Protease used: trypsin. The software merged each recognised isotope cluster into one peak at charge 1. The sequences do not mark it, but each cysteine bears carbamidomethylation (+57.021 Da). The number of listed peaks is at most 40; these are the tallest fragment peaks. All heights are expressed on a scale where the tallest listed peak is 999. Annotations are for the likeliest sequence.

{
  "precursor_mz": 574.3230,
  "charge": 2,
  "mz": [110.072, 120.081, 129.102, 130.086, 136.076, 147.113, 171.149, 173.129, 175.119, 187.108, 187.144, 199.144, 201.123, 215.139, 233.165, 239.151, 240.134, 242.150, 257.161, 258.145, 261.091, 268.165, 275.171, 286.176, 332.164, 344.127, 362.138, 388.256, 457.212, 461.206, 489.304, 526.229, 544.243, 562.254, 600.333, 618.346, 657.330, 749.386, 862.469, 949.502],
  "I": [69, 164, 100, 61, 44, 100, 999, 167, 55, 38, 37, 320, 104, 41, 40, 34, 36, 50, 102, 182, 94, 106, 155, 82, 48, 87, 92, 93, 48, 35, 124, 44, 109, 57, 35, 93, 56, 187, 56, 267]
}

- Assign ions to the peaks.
  129.102: y1-H2O, 130.086: y1-NH3, 147.113: y1, 171.149: a2, 173.129: int(SL-CO), 187.108: int(VS), 187.144: int(TI-CO), 199.144: b2, 201.123: int(SL), 215.139: int(TI), 242.150: int(IQ), 257.161: y2-H2O, 258.145: y2-NH3, 261.091: int(ME), 268.165: b3-H2O, 275.171: y2, 286.176: b3, 332.164: int(SLM), 344.127: int(MET-H2O), 362.138: int(MET), 388.256: y3, 461.206: int(SLME), 489.304: y4, 600.333: y5-H2O, 618.346: y5, 749.386: y6, 862.469: y7, 949.502: y8

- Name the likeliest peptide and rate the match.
    VVSLMETIQK, 0.99

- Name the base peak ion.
  What appears at m/z 171.149 is a2, namely the first 2 residues (VV), charge 1+, minus CO.

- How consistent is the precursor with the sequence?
  Using the theoretical m/z of 574.3232, one obtains an error of -0.3 ppm.